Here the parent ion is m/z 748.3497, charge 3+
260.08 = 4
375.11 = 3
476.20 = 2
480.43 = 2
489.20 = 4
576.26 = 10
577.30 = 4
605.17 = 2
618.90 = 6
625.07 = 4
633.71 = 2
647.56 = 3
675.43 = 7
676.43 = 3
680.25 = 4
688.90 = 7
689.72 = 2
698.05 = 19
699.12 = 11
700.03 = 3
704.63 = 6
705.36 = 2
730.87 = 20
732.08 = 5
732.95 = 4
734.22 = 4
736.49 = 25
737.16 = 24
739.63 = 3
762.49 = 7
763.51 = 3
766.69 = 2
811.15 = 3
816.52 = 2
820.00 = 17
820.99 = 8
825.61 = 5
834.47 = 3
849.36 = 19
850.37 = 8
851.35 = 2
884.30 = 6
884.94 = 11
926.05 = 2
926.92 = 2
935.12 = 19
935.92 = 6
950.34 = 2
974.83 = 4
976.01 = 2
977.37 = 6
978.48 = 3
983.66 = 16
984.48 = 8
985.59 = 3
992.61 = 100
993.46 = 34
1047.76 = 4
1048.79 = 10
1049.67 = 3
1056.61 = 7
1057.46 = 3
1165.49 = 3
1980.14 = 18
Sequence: MQDTEEDTKSTQSSVSTIQK
Conf.: firm
PTMs: none | Monoisotopic mass: 2242.0271 Da | Precursor mass error: +0.1 ppm | Cleavages seen: 12 of 19 | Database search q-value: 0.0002 | Residues whose order the peaks leave open: D7-T8, K9-T11, Q12-S13, S16-Q19
Peak annotations:
b2	260.08
b3	375.11
b4	476.20
y5	576.26
y5 M+1	577.30
b5	605.17
b11^2	633.71
y12^2	647.56
y6	675.43
y6 M+1	676.43
y13^2 or b12^2	698.05
b6	734.22
y7	762.49
y7 M+1	763.51
y15^2	820.00
b15^2	834.47
y8 or b7	849.36
y16^2	884.30
y17-18^2	926.05
y17^2	935.12
b8	950.34
y9	977.37
y9 M+1	978.48
y18-18^2	983.66
y18^2	992.61
b19^2	1048.79
y19^2	1056.61

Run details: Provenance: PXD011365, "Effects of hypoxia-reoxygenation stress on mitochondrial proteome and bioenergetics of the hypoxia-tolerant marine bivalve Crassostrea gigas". The sample was taken from Magallana gigas. Conditions of this sample: material: gill mitochondria; extract: phosphoprotein-enriched mitochondrial proteins. Proteolysis: trypsin. Fragment masses are of low resolution, good to about 0.5 m/z.